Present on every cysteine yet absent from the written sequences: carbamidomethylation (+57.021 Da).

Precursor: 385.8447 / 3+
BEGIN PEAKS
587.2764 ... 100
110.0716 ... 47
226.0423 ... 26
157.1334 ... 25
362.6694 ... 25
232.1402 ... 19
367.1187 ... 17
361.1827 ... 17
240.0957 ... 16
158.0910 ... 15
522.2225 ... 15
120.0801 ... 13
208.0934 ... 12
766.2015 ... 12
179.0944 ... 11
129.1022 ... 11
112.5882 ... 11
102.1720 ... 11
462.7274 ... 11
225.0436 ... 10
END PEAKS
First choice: LACSHPEEGR - 90%
Mods: only the fixed ones
Molecular formula: C46H74N16O17S
Error: -1.4 ppm
Share of listed intensity explained: 58%
Bonds covered: 4 of 9
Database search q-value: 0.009
Precursor neutral mass: 1154.512 Da
Stretches of unproven order: L1-S4, P6-E7, G9-R10
Assignments: 110.0716 is imm(H) | 157.1334 is a2 | 158.0910 is y1-NH3 | 232.1402 is y2 | 361.1827 is y3 | 362.6694 is y6++ | 587.2764 is y5

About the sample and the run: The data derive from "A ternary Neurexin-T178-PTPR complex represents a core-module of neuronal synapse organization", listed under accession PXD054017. Species listed for the study: Mus musculus and Rattus norvegicus. Enzymatic digestion was performed using trypsin.